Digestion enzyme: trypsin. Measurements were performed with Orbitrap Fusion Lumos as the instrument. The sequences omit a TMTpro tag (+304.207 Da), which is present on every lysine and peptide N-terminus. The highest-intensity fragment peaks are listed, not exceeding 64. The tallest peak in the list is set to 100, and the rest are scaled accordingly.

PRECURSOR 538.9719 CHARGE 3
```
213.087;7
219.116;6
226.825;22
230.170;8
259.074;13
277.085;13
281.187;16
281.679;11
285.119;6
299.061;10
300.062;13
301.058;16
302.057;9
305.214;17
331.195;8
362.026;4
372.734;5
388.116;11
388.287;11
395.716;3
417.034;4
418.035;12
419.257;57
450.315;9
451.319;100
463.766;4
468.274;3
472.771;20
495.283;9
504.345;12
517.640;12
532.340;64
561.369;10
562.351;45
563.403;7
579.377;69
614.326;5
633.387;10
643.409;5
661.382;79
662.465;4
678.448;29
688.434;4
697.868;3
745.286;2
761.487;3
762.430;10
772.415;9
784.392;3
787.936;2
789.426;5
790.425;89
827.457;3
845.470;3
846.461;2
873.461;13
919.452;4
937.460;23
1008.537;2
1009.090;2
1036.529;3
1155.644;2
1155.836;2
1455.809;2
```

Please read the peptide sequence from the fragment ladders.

In neutral form, the 3+ precursor at m/z 538.9719 has a mass of 1613.894 Da.

The y series is read from the C-terminus and starts from water plus a proton (19.018):
y1 451.319: +432.301 = K(+304.21)
y2 579.377: +128.058 = Q
y3 678.448: +99.071 = V
MH+ minus the last y ion: 936.45 = an unassigned stretch

The b ladder begins at 1.007 (a proton) and is read from the N-terminus:
b1 419.257: +418.250 = N with the terminal +304.21
b2 532.340: +113.083 = L/I
b3 661.382: +129.042 = E
b4 790.425: +129.043 = E
b5 937.460: +147.035 = M(+15.99)
b6 1036.529: +99.069 = V
Between the last b ion and the whole peptide (MH+ - H2O): 560.36 = a gap (could be K(+304.21) + Q, in either order)

The spectrum is assigned to NLEEM(ox)VQK, calculated mass 1613.894 Da. Telling L from I takes more than these masses.

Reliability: near certain
Fragment ions:
- EM(ox)-H2O internal, 259.074
- EM(ox) internal, 277.085
- y2-NH3²⁺, 281.679
- whole tag, 305.214
- b1, 419.257
- y1, 451.319
- a2, 504.345
- precursor-CH4SO³⁺, 517.640
- b2, 532.340
- y2-H2O, 561.369
- y2-NH3, 562.351
- y2, 579.377
- a3, 633.387
- b3, 661.382
- y3, 678.448
- y4-CH4SO, 761.487
- a4, 762.430
- b4-H2O, 772.415
- b4, 790.425
- b5-CH4SO, 873.461
- b5-H2O, 919.452
- b5, 937.460
- a6, 1008.537
- b6, 1036.529